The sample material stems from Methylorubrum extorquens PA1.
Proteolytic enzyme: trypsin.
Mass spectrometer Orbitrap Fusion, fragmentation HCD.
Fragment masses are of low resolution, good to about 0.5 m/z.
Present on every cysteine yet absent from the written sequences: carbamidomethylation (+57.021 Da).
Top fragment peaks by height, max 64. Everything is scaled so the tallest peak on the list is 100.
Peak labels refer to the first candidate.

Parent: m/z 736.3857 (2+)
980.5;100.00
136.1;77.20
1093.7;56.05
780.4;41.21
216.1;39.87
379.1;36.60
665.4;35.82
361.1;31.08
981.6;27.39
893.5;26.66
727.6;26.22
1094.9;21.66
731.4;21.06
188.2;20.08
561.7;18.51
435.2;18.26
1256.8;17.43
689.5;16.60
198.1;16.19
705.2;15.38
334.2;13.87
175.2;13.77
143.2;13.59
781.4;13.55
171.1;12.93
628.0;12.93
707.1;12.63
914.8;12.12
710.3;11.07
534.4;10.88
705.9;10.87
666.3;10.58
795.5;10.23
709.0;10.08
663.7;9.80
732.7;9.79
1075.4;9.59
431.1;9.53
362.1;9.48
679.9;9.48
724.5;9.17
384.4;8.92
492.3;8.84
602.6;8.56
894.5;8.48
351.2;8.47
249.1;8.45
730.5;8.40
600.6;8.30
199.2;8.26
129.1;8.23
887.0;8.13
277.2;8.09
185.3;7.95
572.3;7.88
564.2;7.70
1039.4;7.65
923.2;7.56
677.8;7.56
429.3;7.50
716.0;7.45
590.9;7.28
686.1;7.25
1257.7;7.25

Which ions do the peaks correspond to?
y1 +R 175.2, y3 +FI 435.2, y4 +V 534.4, y5 +M 665.4, y6 +D 780.4, y7 +L 893.5, y8 +S 980.5, y9 +L 1093.7, y10 +Y 1256.8, b2 +NT 216.1, b3 +Y 379.1, b4 +L 492.3, b2-H2O 198.1, b3-H2O 361.1, a2 188.2, a3 351.2, prec-H2O^2 727.6, Imm-Y 136.1, y5+i 666.3, y6+i 781.4, y7+i 894.5, y8+i 981.6, y10+i 1257.7

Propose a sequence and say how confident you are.
NTYLSLDMVFIR
ID confidence: 99%
Alternatives: nothing close

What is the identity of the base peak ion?
The signal at m/z 980.5 corresponds to y8, namely the last 8 residues (SLDMVFIR), charge 1+.

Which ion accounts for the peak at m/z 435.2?
You are looking at y3 at m/z 435.2, which corresponds to the last 3 residues (FIR), charge 1+.